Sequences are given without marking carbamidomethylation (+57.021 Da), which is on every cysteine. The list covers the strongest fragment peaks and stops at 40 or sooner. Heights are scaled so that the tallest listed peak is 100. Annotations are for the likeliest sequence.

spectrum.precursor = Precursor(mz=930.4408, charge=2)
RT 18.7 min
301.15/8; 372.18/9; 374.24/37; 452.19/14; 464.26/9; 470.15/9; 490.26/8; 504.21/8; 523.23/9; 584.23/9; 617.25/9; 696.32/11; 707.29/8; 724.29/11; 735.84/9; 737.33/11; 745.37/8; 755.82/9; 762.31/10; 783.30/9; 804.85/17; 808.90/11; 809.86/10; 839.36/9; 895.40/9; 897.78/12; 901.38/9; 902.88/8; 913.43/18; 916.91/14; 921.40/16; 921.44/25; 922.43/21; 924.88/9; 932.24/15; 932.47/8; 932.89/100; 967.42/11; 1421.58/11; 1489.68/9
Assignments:
m/z 374.24: y(3)
m/z 808.90: y(13) 2+
m/z 372.18: b(4)
m/z 737.33: b(7)
m/z 735.84: y(12)-H2O 2+
m/z 921.44: parent-H2O 2+
Interpretation: AGDKPHMQTYEIDLNK
Confidence in the match: 90%
Cleavages seen: 4 of 15
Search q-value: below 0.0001
Observed mass: 1858.867 Da
Order not fixed by the main ion series: A1-D3, P5-M7, Q8-D13, L14-K16

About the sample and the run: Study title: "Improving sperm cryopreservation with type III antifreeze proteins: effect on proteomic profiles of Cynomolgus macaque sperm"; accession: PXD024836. Recorded for this sample: organism: Macaca fascicularis; material: sperm. Proteins were digested with trypsin. Instrument | timsTOF Pro.